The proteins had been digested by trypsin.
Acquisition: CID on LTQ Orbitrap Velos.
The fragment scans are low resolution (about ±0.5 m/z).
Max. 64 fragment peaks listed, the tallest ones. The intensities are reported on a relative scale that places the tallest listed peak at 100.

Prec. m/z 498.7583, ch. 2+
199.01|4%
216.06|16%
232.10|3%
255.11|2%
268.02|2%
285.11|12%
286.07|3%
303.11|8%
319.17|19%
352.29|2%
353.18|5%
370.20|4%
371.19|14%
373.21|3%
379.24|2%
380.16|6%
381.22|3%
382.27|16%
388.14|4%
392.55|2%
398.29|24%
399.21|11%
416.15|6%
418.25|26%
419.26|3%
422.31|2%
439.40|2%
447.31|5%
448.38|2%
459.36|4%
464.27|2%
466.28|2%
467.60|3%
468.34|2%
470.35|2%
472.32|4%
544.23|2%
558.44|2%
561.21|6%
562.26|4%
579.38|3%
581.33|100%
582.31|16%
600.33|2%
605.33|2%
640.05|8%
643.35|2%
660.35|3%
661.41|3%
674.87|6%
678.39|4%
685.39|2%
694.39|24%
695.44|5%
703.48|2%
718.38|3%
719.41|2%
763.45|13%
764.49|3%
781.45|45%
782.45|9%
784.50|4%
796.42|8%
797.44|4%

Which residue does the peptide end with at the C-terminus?
Arginine, symbol R.

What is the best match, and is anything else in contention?
TNSIYVSGR
How sure: 0.99

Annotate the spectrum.
581.33 (y5), 781.45 (y7), 418.25 (y4), 398.29 (b4-H2O), 694.39 (y6), 319.17 (y3), 216.06 (b2), 582.31 (y5+i), 382.27 (y7-H2O^2), 763.45 (y7-H2O), 285.11 (b3-H2O), 782.45 (y7+i), 303.11 (b3), 416.15 (b4), 561.21 (b5-H2O), 695.44 (y6+i), 199.01 (b2-NH3), 678.39 (b6), 660.35 (b6-H2O), 764.49 (y7-H2O+i), 419.26 (y4+i), 579.38 (b5), 232.10 (y2)

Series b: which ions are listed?
b2, b3, b4, b5 and b6.

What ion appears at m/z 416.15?
The peak at m/z 416.15 belongs to b4, i.e. the first 4 residues (TNSI), charge 1+.